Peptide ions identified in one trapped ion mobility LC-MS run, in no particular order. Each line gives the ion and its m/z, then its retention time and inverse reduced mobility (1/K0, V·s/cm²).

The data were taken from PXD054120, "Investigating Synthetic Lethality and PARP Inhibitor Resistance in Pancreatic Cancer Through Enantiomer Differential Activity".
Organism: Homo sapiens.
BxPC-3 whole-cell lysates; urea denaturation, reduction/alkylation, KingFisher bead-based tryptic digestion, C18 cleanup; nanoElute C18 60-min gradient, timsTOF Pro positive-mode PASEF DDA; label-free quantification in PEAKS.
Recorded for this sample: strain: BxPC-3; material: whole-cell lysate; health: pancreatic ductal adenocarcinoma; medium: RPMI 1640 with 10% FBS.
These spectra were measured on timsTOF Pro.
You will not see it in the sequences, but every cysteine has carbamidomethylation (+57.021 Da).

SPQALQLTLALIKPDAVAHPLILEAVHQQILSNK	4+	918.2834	54.0	1.162
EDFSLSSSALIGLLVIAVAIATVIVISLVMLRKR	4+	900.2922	59.0	1.122
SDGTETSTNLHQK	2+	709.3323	11.7	1.004
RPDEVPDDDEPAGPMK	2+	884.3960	21.9	1.058
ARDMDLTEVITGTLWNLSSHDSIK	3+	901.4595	55.7	1.132
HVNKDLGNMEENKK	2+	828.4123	11.2	1.048
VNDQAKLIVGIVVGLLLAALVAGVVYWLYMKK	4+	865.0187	58.9	1.106
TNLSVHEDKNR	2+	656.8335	11.0	0.979
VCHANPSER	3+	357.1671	9.6	0.720
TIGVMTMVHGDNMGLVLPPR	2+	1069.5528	44.4	1.283
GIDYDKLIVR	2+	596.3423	32.3	0.942
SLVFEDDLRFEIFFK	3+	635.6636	58.8	0.887
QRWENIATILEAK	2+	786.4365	39.3	1.097
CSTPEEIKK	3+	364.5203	12.1	0.692
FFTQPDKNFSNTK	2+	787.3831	23.9	1.028
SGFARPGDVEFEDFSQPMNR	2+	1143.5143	37.2	1.212
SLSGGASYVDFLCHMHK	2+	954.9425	36.3	1.219
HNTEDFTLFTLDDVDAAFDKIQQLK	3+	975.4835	56.6	1.145
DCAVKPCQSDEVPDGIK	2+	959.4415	24.5	1.137
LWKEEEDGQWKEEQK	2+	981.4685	21.1	1.152
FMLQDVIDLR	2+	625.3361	52.0	0.984
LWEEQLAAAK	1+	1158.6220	31.0	1.280
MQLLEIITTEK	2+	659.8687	45.3	0.972
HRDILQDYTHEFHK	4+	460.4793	24.3	0.772
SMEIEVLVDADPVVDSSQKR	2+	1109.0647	45.0	1.303
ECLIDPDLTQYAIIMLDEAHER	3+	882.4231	57.1	1.109
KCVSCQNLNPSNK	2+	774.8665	13.7	1.015
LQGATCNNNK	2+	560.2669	10.1	0.858
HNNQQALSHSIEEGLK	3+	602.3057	21.4	0.915
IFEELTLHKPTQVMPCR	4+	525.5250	33.7	0.851
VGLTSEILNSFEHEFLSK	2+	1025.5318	56.8	1.286
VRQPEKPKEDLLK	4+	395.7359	15.6	0.744
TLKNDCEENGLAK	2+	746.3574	14.4	1.023
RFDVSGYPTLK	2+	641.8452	29.1	0.942
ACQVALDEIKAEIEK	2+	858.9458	35.9	1.139